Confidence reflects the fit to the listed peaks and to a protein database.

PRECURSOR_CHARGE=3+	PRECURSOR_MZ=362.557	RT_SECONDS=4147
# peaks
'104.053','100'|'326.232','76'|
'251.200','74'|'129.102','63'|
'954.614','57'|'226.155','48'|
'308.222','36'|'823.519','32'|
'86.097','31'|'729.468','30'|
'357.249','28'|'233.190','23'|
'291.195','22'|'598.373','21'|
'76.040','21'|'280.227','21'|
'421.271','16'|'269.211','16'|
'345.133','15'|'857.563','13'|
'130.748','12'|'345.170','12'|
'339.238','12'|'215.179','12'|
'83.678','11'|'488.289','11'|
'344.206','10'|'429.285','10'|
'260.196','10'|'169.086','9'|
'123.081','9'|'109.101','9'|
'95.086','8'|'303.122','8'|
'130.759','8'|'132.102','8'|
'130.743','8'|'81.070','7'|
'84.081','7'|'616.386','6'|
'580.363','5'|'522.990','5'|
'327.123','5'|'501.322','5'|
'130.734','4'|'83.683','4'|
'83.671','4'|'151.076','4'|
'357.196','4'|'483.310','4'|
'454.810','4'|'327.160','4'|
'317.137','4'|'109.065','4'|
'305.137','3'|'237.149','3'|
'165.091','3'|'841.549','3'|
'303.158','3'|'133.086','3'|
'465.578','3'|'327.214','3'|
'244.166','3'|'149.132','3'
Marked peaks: 132.102 = y1 | 260.196 = y2 | 357.249 = y3 | 488.289 = y4 | 616.386 = y5 | 729.468 = y6 | 857.563 = y7 | 429.285 = y7++ | 954.614 = y8 | 357.196 = b3 | 598.373 = b5 | 339.238 = y3-H2O | 580.363 = b5-H2O | 501.322 = int KIKM | 84.081 = immonium K-NH3 | 86.097 = immonium L/I | 104.053 = immonium M
Proposed sequence: MPKIKMPKI
Confidence: 0.99
Modifications: none; Molecular formula: C50H92N12O10S2; Bond coverage: 8 of 8; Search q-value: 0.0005; Species: Homo sapiens; Observed mass: 1084.649 Da; Order taken from the database: none

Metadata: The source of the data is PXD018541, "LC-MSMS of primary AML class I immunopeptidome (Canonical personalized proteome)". In terms of species, the sample is from Homo sapiens. Sample conditions: material: leukemic blasts; clinical group: acute myeloid leukemia; extract: MHC class I peptides. Undigested sample; no protease applied. Acquisition was done on Q Exactive HF.